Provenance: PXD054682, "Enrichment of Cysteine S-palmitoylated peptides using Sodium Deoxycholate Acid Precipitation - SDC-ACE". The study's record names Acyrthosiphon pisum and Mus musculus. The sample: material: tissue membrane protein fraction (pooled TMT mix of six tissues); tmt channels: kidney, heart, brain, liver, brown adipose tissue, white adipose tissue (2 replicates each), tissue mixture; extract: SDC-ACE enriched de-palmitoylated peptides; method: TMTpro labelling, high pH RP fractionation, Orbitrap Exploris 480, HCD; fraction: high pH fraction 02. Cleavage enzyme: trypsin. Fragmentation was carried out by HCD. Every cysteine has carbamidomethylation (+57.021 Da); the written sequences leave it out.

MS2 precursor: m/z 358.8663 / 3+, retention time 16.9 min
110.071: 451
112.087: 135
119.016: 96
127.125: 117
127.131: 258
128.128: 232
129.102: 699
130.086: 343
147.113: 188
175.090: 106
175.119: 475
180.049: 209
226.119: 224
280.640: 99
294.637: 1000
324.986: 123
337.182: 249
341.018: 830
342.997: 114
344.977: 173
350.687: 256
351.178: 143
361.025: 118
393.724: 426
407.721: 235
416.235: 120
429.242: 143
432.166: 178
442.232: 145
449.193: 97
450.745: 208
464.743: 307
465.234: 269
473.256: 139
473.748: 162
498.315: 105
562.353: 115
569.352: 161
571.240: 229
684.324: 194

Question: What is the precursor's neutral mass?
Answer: The calculation (m/z − 1.00728) × 3 returns 1073.577 Da.

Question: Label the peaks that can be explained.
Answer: 147.113 -> y1 +K, 432.166 -> b3 +RCD, 294.637 -> b4^2+ +R, 351.178 -> b5^2+ +I, 407.721 -> b6^2+ +L, 464.743 -> b7^2+ +N, 129.102 -> y1-H2O, 130.086 -> y1-NH3, 571.240 -> b4-NH3, 684.324 -> b5-NH3, 112.087 -> immonium R-NH3

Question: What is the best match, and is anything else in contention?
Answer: RCDRILNK (confidence 0.99)

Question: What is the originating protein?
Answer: Plasma membrane calcium-transporting ATPase 4 (Atp2b4, Q6Q477, Mus musculus), residues 601 to 608.

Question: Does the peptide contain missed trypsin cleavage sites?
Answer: The number of missed sites is 2: after R1 and R4.

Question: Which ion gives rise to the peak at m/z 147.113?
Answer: The peak at m/z 147.113 comes from y1, that is, the last residue (K), charge 1+.